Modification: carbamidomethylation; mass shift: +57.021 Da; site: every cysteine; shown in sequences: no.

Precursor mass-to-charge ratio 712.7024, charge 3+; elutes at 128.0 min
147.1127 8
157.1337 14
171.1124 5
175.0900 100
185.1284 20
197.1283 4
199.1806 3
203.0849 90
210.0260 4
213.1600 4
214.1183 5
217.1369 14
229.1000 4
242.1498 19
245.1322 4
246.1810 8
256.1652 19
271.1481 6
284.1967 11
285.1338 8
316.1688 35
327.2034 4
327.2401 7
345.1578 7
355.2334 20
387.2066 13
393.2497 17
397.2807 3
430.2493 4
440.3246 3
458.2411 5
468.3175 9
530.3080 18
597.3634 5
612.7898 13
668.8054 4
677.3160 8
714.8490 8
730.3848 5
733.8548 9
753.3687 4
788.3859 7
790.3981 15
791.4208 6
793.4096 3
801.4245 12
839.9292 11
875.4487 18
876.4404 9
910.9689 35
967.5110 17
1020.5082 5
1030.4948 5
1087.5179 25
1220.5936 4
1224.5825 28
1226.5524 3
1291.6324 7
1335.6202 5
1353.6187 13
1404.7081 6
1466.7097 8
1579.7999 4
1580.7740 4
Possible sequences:
1. AMIAAVLLEHGNDAAEHFVK [very high]
Calculated mass: 2135.0834 Da
Precursor error: +0.9 ppm
Cleavages seen: 16 of 19
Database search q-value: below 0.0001
Source protein: RNase III domain-containing protein (LtaPh_2713600, A0A640KJA7)
Residues: 198-217
Taxon: Leishmania tarentolae
Neutral mass: 2135.085 Da
Order not fixed by the main ion series: A1-M2, N12-D13, A15-E16
Fragment annotation: 147.1127 (y1) | 246.1810 (y2) | 393.2497 (y3) | 197.1283 (y3 2+) | 530.3080 (y4) | 730.3848 (y6) | 801.4245 (y7) | 1030.4948 (y9) | 1087.5179 (y10) | 1224.5825 (y11) | 612.7898 (y11 2+) | 1353.6187 (y12) | 677.3160 (y12 2+) | 1466.7097 (y13) | 733.8548 (y13 2+) | 1579.7999 (y14) | 790.3981 (y14 2+) | 839.9292 (y15 2+) | 875.4487 (y16 2+) | 910.9689 (y17 2+) | 967.5110 (y18 2+) | 203.0849 (b2) | 316.1688 (b3) | 387.2066 (b4) | 458.2411 (b5) | 668.8054 (y12-NH3 2+) | 175.0900 (a2) | 430.2493 (a5) | 157.1337 (internal IA-CO) | 171.1124 (internal AV) | 185.1284 (internal IA) | 213.1600 (internal VL) | 217.1369 (internal MI-CO) | 242.1498 (internal AAV) | 245.1322 (internal MI) | 256.1652 (internal IAA) | 284.1967 (internal AVL) | 285.1338 (internal HF) | 355.2334 (internal IAAV) | 397.2807 (internal AVLL)

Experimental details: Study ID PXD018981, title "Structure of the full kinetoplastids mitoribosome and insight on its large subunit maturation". The study's record names Leishmania tarentolae and Trypanosoma cruzi cruzi. Protease for the digest: trypsin. The measurements used Q Exactive as the mass spectrometer and HCD for fragmentation.